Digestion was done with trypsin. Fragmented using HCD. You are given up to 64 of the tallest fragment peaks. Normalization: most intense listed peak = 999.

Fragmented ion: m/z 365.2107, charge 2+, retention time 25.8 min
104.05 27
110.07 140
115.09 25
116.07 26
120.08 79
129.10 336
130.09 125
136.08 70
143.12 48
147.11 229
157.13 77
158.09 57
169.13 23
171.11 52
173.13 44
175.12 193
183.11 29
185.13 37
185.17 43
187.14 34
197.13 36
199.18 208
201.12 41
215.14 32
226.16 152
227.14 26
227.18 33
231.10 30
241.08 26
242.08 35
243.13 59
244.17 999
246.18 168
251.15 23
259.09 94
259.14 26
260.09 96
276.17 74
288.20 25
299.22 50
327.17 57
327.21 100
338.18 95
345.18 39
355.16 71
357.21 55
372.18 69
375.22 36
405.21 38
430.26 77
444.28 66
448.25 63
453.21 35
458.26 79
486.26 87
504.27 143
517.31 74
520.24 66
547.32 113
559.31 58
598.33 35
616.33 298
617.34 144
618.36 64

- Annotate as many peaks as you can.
  y(1) 147.11 | y(2) 244.17 | y(4) 444.28 | y(5) 559.31 | y(6) 616.33 | b(2) 171.11 | b(5) 486.26 | y(1)-H2O 129.10 | y(1)-NH3 130.09 | y(2)-H2O 226.16 | y(2)-NH3 227.14 | b(4)-H2O 355.16 | a(2) 143.12 | int(GDS-H2O) 242.08 | int(GDS) 260.09

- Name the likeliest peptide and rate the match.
  - LGDSIPK, confident, 98%
Further peaks fit a co-eluting peptide: RVAMIDETR/3 at m/z 364.19, with y(1) 175.12 | y(2) 276.17 | b(3) 327.21 | y(3) 405.21 | b(4) 458.26 | y(4) 520.24